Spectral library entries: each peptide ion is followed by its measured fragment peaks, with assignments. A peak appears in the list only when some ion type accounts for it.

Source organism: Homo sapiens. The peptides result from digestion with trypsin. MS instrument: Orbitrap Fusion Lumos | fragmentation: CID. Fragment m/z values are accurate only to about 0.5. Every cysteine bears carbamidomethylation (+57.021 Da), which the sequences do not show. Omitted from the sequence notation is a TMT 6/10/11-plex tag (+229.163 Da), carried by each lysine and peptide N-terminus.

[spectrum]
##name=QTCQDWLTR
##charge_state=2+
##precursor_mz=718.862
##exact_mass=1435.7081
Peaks
{259.2, 2} <y2-NH3>
{330.3, 3} <a1>
{358.2, 8} <b1>
{389.3, 2} <y3>
{459.4, 4} <b2>
{558.4, 3} <y4-NH3>
{575.4, 95} <y4>
{576.4, 3} <y4 13C>
{619.4, 5} <b3>
{710.1, 31} <p-H2O++>
{747.5, 4} <b4>
{818.4, 3} <y6>
{844.4, 2} <b5-H2O>
{845.5, 3} <b5-NH3>
{862.5, 100} <b5>
{978.5, 4} <y7>
{1048.5, 11} <b6>
{1079.6, 16} <y8>
{1161.6, 9} <b7>
{1244.7, 2} <b8-H2O>
{1262.6, 7} <b8>
Assignment confidence: confident, 99%